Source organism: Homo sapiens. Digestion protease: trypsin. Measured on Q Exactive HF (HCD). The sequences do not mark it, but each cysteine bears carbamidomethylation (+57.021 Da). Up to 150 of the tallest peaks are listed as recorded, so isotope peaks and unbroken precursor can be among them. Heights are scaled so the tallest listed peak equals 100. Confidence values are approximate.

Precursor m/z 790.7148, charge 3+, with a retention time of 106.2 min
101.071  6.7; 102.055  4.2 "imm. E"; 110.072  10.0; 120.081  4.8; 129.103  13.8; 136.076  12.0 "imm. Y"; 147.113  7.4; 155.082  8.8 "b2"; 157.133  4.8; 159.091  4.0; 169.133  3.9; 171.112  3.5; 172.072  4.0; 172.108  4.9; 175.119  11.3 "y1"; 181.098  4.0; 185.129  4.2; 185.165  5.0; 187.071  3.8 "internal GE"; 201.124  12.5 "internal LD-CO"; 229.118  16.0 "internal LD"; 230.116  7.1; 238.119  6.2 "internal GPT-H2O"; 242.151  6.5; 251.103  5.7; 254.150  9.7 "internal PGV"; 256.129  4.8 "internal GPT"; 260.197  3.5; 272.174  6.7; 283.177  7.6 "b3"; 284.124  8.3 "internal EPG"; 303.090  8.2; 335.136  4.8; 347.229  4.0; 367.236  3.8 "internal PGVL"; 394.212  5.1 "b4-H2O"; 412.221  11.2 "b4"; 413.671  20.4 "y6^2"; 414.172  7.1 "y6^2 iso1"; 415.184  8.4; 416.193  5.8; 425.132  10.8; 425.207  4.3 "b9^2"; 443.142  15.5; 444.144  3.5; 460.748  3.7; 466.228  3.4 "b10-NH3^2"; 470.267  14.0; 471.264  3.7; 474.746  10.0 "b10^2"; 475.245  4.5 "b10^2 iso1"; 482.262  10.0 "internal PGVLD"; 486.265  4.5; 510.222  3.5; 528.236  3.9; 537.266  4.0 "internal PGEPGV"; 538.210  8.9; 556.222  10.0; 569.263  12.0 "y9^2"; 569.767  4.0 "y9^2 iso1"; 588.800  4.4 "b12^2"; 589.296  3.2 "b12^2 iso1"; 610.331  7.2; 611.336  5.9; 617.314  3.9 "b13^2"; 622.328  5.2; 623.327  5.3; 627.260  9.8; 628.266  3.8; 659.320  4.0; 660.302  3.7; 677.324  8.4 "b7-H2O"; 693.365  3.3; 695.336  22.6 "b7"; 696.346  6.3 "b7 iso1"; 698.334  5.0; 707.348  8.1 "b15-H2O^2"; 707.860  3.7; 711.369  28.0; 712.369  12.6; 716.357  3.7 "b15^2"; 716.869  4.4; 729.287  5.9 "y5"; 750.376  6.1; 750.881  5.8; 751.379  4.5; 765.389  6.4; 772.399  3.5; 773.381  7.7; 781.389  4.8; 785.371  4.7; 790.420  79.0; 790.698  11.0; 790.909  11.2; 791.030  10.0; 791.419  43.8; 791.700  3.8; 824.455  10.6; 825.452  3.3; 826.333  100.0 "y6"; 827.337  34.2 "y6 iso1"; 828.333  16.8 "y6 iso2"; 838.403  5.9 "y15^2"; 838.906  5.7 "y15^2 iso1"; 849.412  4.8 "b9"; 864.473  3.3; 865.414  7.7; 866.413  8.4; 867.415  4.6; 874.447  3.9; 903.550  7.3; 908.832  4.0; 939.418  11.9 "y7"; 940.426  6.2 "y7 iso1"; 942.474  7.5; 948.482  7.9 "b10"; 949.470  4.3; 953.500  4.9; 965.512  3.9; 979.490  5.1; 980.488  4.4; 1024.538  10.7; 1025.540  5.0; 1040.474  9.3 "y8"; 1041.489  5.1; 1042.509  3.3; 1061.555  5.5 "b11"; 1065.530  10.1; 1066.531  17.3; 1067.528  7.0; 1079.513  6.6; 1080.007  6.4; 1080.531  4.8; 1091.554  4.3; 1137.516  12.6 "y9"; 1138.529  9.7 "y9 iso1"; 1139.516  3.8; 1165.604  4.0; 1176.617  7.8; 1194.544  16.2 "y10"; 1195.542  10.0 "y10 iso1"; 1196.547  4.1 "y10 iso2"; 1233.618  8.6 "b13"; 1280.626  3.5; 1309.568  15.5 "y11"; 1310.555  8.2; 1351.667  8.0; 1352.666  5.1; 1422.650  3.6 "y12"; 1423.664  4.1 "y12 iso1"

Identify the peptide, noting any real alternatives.
PGKEPGEPGVLDGPTLPCCYAR (99%)

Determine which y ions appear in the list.
y1, y5, y6, y7, y8, y9, y10, y11, y12 and y15.

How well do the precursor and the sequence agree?
Since the calculated m/z is 790.7121, the error works out to +3.4 ppm.

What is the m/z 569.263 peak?
m/z 569.263 is identified as y9^2, representing the last 9 residues (PTLPCCYAR), charge 2+.

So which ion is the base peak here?
At m/z 826.333: y6, corresponding to the last 6 residues (PCCYAR), charge 1+.